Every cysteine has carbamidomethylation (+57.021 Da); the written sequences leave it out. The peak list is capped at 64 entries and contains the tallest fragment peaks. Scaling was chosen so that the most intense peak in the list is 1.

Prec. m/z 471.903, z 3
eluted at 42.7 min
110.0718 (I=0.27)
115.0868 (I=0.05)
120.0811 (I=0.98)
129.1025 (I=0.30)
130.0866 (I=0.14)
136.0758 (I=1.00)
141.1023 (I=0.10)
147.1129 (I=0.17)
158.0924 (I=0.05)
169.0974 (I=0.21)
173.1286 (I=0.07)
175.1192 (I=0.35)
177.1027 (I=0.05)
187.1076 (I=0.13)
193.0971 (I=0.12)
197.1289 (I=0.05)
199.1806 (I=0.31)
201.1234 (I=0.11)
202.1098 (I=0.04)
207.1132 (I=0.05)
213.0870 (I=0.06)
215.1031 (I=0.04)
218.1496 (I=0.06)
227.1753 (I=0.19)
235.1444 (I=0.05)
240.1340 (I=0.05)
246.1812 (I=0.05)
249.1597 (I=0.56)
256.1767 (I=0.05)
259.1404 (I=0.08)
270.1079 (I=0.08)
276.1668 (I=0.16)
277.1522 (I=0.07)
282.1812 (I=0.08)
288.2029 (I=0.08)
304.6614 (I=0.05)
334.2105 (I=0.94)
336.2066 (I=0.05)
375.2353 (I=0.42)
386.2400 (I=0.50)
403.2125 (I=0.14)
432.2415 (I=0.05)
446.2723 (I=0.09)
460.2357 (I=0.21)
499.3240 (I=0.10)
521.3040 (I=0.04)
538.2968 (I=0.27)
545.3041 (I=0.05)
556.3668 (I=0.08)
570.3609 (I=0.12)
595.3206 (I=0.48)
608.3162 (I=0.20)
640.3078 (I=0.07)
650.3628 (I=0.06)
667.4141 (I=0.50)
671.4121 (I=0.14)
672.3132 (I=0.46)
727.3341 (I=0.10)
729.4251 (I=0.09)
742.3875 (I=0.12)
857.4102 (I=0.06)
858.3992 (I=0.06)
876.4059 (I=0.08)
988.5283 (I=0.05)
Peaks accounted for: y1 = 175.1192; y2 = 276.1668; y3 = 375.2353; y4 = 538.2968; y5 = 595.3206; y6 = 742.3875; y7 = 857.4102; b2 = 256.1767; b3 = 403.2125; b3++ = 202.1098; b4 = 460.2357; b6 = 672.3132; b8 = 876.4059; y1-NH3 = 158.0924; y2-NH3 = 259.1404; b2-NH3++ = 120.0811; b6-CH4SO = 608.3162; b8-H2O = 858.3992; a4 = 432.2415; int VT-CO = 173.1286; int VT = 201.1234; int PN[+0.9840] = 213.0870; int GPN[+0.9840] = 270.1079; immonium Y = 136.0758
Best match: RVM[+15.9949]GPN[+0.9840]FGYVTR [confident, 99%]
Molecular formula: C62H96N18O18S; Theoretical neutral mass: 1412.6871 Da; Matched intensity: 47%; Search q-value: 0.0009; From protein: Protein-arginine deiminase type-4 (Padi4, Q9Z183); Position in protein: 383-394; Organism: Mus musculus; Precursor neutral mass: 1412.687 Da; Order taken from the database: R1-V2

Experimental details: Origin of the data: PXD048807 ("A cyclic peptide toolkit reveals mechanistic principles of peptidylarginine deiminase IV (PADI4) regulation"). The sample analysed here came from Mus musculus. Sample conditions: strain: E14 mouse embryonic stem cells; material: cell lysate; genotype: stable expression of human PADI4; extract: cyclic peptide pull-down. Digestion protease: trypsin. Measured on Q Exactive (HCD).